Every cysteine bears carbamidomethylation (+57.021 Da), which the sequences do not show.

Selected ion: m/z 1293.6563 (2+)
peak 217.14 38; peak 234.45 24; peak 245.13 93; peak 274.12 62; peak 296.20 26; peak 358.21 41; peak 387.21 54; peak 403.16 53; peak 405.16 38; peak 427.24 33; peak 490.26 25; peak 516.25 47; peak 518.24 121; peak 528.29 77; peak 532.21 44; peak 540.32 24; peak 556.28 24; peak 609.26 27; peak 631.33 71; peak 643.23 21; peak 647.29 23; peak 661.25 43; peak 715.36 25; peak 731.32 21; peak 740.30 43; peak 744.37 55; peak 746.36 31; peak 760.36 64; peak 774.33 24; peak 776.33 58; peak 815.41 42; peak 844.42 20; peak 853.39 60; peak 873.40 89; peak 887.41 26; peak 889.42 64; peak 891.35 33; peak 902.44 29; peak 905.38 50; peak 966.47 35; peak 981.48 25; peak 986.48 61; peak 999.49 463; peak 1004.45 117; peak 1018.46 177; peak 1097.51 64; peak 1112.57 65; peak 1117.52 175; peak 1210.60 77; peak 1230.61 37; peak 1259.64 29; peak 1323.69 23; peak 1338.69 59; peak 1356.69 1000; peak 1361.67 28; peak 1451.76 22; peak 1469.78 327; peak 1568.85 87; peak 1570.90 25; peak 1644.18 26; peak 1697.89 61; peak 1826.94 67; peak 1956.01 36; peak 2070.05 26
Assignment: MIICLEEEVLPFIPSASEHMLK, 99%
Calculated monoisotopic mass: 2585.2943 Da; Mass error: +1.4 ppm; Measured neutral mass: 2585.298 Da
Explained peaks: [(217.14, "a2"), (245.13, "b2"), (274.12, "internal-IC"), (358.21, "b3"), (387.21, "internal-IIC"), (403.16, "internal-CLE"), (490.26, "a4"), (516.25, "internal-ICLE"), (518.24, "b4"), (528.29, "y4"), (532.21, "internal-CLEE"), (609.26, "internal-PSASEH"), (631.33, "b5"), (744.37, "y6"), (815.41, "y7"), (889.42, "b7"), (902.44, "y8"), (981.48, "y9-18"), (999.49, "y9"), (1018.46, "b8"), (1112.57, "y10"), (1117.52, "b9"), (1230.61, "b10"), (1259.64, "y11"), (1338.69, "y12-18"), (1356.69, "y12"), (1451.76, "y13-18"), (1469.78, "y13"), (1568.85, "y14"), (1697.89, "y15"), (1826.94, "y16")]

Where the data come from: Taxonomy: Homo sapiens. Spectrometer: Q Exactive.